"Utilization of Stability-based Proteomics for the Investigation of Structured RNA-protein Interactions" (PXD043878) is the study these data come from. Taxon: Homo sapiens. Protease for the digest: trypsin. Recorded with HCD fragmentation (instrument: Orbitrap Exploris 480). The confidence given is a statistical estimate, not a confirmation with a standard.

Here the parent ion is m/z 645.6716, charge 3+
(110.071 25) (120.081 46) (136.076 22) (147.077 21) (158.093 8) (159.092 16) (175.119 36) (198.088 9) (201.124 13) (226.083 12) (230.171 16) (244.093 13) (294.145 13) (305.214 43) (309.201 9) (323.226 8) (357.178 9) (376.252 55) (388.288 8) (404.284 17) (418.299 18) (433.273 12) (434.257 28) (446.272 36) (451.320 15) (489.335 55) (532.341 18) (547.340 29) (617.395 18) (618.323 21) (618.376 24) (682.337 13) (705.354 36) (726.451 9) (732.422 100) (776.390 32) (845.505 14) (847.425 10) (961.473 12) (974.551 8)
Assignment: [+304.2071]-ALQDLENAASGDATVR, probability 0.99
Modified residues: a TMTpro tag on the N-terminus | Molecular formula: C74[13C]7H136N22[15N]2O30 | Calculated mass: 1934.0030 Da | Intensity explained: 57% | Bond coverage: 12 of 15 | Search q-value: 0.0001 | Protein match: Regulation of nuclear pre-mRNA domain-containing protein 1B (RPRD1B, Q9NQG5) | Measured neutral mass: 1933.993 Da | Residues the ladder does not order: G11-D12, A13-V15
Identified fragments: y1 at 175.119; y4 at 446.272; y6 at 618.323; y7 at 705.354; y8 at 776.390; y9 at 847.425; y10 at 961.473; b1 at 376.252; b2 at 489.335; b3 at 617.395; b4 at 732.422; b5 at 845.505; b6 at 974.551; y1-NH3 at 158.093; internal TV at 201.124; internal QD at 244.093; internal LQD at 357.178; tag ion at 305.214